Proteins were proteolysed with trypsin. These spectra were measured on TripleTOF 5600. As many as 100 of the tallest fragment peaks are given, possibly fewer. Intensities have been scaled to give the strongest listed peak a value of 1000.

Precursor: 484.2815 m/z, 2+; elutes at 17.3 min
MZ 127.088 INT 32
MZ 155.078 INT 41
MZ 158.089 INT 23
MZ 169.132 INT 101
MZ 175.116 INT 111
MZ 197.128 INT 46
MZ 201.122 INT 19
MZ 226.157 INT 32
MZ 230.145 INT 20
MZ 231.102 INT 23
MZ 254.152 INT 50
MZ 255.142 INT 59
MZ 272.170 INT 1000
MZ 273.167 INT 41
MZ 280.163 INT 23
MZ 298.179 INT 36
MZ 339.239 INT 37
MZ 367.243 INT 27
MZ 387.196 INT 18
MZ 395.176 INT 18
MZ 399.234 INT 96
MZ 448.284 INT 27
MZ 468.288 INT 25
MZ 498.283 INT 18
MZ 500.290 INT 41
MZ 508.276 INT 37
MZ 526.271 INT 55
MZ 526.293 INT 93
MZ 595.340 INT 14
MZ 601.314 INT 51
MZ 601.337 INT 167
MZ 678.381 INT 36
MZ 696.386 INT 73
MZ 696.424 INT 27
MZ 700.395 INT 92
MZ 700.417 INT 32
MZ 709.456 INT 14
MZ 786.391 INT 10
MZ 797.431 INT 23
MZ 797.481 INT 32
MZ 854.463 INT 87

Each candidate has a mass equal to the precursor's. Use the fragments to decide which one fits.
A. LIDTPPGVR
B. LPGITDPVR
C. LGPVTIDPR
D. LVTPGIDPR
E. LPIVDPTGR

Answer: C
Looking at matched b and y ions, we get 2 for A, 3 for B, 10 for C, 7 for D and 2 for E.

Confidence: firm, 99%
Labelled peaks: y2 (272.170); y5 (601.337); y1 (175.116); int. PV-CO (169.132); y7++ (399.234); y6 (700.395); y8 (854.463); b7 (696.386); y2-NH3 (255.142); int. PV (197.128); y4 (500.290); b7-H2O (678.381); b5 (468.288); y1-NH3 (158.089); y7 (797.431); int. VT (201.122); y3 (387.196)